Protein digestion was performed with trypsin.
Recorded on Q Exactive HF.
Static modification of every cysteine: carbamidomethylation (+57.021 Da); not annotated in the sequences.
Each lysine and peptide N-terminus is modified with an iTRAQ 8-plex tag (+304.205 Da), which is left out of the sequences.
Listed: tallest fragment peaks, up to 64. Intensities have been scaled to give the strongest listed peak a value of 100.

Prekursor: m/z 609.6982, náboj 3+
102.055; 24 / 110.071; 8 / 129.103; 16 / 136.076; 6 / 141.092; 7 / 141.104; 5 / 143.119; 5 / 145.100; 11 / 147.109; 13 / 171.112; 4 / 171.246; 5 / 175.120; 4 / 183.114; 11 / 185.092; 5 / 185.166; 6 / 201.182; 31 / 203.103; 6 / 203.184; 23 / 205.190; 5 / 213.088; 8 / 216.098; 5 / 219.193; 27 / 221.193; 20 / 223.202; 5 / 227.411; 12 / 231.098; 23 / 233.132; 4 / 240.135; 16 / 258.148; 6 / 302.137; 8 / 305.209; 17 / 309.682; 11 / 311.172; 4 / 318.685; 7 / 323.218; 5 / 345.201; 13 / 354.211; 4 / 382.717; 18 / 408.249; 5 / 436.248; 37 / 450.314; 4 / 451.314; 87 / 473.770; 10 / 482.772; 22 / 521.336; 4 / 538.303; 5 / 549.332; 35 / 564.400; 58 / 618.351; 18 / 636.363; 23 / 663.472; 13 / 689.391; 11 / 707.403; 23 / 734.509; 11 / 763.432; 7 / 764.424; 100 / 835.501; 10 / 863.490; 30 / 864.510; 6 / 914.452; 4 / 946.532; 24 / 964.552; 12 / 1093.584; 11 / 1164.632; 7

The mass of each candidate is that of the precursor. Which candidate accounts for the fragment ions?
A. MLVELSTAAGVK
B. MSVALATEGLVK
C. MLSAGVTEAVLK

Candidate C. Matched b and y ions: 3 for A, 4 for B and 13 for C.

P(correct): 99%
Peak identities: immonium E (102.055); int(AV-28) (143.119); int(AV) (171.112); int(TE-28) (203.103); int(SAG) (216.098); int(TE) (231.098); intact tag (305.209); a1 (408.249); b1 (436.248); y1 (451.314); a2 (521.336); b2 (549.332); y2 (564.400); b3-18 (618.351); b3 (636.363); y3 (663.472); b4-18 (689.391); b4 (707.403); y4 (734.509); b5 (764.424); a6 (835.501); b6 (863.490); b7-18 (946.532); b7 (964.552); b8 (1093.584); b9 (1164.632)